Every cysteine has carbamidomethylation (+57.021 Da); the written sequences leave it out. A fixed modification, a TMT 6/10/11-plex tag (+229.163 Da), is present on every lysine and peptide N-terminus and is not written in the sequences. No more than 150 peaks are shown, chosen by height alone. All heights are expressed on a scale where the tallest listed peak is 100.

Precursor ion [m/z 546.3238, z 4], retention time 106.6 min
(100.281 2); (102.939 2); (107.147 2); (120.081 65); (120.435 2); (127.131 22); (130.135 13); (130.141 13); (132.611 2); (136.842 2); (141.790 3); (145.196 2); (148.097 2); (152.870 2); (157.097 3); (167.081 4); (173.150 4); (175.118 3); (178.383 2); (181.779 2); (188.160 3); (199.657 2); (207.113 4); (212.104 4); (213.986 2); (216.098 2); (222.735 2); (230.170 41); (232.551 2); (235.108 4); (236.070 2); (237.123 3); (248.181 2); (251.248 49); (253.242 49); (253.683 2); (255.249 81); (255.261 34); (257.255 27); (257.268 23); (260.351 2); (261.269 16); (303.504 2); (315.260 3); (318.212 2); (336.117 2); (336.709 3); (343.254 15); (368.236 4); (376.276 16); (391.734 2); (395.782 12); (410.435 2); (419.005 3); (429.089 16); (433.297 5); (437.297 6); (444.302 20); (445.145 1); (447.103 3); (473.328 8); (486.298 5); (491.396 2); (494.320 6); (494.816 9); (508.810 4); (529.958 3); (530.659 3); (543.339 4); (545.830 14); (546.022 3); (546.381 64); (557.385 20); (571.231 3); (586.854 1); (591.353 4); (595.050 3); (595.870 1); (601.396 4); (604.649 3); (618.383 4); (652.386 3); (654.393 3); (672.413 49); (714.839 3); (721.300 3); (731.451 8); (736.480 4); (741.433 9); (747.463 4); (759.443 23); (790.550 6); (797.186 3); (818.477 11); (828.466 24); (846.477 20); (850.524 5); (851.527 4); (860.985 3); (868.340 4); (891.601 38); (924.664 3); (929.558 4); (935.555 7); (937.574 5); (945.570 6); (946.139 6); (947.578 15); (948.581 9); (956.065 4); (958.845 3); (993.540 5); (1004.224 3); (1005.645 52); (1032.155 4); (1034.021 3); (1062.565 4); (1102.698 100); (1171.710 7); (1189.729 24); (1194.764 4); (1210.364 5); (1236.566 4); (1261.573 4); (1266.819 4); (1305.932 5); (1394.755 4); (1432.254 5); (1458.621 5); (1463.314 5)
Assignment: LTLDSSFSPNTGKK
Certainty: 99%
Mods: only the fixed ones
Calculated mass: 2181.2614 Da
Matched intensity: 50%
Backbone bonds with an ion: 12 of 13
Protein match: Non-selective voltage-gated ion channel VDAC1 (A0A3Q2CZ33)
Location: 97-110
Measured neutral mass: 2181.266 Da
Annotated peaks: imm(F) at 120.081 | tag reporter at 127.131 | tag reporter at 130.135 | tag reporter at 130.141 | int SF-28 at 207.113 | int PN at 212.104 | int NT at 216.098 | whole tag at 230.170 | int SF at 235.108 | a1 at 315.260 | b1 at 343.254 | y6^3 at 368.236 | y1 at 376.276 | y3^2 at 395.782 | y4-18^2 at 437.297 | b2 at 444.302 | y5-18^2 at 494.320 | y5-17^2 at 494.816 | y6-17^2 at 543.339 | b3 at 557.385 | y7-17^2 at 586.854 | b4 at 672.413 | a5 at 731.451 | b5-18 at 741.433 | b5 at 759.443 | y3 at 790.550 | a6 at 818.477 | b6-18 at 828.466 | b6 at 846.477 | y12-18^2 at 860.985 | y4 at 891.601 | b7 at 993.540 | y5 at 1005.645 | b8-18 at 1062.565 | y6 at 1102.698 | y7-18 at 1171.710 | y7 at 1189.729

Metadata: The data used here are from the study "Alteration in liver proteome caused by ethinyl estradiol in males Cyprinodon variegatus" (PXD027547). The specimen is from Cyprinodon variegatus. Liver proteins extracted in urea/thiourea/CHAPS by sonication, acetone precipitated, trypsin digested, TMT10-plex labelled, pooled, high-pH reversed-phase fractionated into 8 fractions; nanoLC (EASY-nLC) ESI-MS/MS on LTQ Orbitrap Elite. Protease: trypsin. Spectrometer: LTQ Orbitrap Elite.